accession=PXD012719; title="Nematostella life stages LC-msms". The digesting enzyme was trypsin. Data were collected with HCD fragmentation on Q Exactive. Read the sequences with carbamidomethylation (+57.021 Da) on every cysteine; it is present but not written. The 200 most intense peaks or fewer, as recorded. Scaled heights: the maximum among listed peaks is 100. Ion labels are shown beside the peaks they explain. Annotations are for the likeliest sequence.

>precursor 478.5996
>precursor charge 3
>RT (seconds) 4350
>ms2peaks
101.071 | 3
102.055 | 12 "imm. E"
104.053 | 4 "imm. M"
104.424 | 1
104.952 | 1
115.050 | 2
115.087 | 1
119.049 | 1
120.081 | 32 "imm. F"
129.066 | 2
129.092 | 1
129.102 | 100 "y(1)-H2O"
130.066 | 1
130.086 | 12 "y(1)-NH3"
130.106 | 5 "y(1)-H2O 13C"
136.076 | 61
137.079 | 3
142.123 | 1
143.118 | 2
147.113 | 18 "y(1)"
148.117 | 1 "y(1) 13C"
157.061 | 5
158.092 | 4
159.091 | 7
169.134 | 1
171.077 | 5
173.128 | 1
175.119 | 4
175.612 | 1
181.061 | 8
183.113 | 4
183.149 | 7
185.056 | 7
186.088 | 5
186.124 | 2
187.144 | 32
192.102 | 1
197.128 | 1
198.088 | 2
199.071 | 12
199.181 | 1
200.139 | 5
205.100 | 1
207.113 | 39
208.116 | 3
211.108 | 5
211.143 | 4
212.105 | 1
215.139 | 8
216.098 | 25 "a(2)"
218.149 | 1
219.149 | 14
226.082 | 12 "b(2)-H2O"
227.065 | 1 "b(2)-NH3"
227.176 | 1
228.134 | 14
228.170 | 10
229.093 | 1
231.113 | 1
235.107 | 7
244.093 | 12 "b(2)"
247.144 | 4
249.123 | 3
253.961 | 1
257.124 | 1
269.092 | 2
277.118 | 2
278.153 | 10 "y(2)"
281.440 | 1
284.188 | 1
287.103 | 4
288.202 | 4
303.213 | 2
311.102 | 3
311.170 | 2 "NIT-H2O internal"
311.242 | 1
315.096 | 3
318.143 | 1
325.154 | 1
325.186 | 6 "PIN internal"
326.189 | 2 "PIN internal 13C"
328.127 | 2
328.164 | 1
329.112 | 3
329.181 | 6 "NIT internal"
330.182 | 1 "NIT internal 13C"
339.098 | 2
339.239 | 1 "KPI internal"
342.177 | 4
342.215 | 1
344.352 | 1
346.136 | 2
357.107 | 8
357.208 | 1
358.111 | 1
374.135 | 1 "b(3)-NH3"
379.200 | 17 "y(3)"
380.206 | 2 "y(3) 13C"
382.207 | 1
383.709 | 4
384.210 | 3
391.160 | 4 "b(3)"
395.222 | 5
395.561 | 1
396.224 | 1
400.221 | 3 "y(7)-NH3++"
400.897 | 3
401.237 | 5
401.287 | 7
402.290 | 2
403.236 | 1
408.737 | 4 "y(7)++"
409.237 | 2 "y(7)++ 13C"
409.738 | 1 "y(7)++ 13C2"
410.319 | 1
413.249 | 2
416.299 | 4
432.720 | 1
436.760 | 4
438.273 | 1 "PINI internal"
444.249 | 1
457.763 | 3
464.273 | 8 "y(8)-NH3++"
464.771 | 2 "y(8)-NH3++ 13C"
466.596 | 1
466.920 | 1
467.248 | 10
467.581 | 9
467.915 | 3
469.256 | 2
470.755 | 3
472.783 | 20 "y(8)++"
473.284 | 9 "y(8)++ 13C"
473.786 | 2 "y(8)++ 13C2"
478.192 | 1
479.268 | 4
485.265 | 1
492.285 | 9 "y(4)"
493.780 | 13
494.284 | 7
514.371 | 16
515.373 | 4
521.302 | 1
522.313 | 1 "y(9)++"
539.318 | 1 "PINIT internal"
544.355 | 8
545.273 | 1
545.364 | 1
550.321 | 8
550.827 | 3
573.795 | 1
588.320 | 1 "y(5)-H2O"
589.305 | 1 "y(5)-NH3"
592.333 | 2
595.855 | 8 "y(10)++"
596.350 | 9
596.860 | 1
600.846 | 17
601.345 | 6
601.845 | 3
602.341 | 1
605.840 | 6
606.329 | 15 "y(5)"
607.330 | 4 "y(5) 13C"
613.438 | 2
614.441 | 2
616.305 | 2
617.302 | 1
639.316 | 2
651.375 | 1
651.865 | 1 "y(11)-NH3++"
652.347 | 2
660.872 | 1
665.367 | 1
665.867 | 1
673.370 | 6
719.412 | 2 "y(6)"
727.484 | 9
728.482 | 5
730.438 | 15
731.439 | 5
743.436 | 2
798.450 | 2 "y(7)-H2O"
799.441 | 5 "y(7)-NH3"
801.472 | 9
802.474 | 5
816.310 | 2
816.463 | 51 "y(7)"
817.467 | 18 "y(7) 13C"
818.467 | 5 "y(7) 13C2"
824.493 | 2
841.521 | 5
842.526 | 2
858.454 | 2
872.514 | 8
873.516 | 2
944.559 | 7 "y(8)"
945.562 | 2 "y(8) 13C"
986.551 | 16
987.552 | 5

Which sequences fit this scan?
1) NEFVKPINITMK, probability 99%
Likely also present: AYTINAAWQLRK, 3+, precursor 478.93. Ions: 235.107 [b(2)]; 303.213 [y(2)]; 416.299 [y(3)]; 544.355 [y(4)]; 730.438 [y(5)]; 801.472 [y(6)]; 872.514 [y(7)]; 986.551 [y(8)]